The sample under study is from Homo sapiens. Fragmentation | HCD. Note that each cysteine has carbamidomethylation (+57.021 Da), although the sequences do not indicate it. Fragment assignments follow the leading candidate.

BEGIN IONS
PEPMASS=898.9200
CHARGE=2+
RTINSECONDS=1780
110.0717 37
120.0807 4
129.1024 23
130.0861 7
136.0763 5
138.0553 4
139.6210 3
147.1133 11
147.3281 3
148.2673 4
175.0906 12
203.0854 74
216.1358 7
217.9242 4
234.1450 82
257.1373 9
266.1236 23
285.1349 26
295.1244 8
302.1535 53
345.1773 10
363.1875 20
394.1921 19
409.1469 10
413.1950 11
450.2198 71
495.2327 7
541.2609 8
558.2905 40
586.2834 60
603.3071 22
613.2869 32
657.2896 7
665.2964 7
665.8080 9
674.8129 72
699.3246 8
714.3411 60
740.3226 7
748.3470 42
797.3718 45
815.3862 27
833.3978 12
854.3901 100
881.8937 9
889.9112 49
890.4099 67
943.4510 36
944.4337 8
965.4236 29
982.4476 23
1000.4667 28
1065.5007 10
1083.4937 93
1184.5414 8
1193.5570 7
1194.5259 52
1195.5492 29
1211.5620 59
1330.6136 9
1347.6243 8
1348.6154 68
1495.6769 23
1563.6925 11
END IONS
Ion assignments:
mz,ion
147.1133,y1
234.1450,y2
363.1875,y3
450.2198,y4
613.2869,y5
797.3718,y7
854.3901,y8
982.4476,y9
1083.4937,y10
1211.5620,y11
1348.6154,y12
674.8129,y12(2+)
1495.6769,y13
748.3470,y13(2+)
833.3978,y15(2+)
203.0854,b2
302.1535,b3
586.2834,b5
714.3411,b6
815.3862,b7
943.4510,b8
1000.4667,b9
1184.5414,b11
1347.6243,b12
1563.6925,b14
129.1024,y1-H2O
130.0861,y1-NH3
216.1358,y2-H2O
345.1773,y3-H2O
965.4236,y9-NH3
1193.5570,y11-H2O
1194.5259,y11-NH3
665.8080,b12-NH3(2+)
175.0906,a2
558.2905,a5
889.9112,parent-H2O(2+)
890.4099,parent-NH3(2+)
266.1236,internal HQ
285.1349,internal FH
413.1950,internal FHQ
495.2327,internal HQTQ
110.0717,imm(H)
120.0807,imm(F)
136.0763,imm(Y)
Best candidate: MAVFHQTQGPSYSESK - 0.99
Theoretical neutral mass: 1795.8199 Da
Explained intensity: 89%
Bond coverage: 14 of 15
Neutral mass: 1795.825 Da
Stretches of unproven order: P10-S11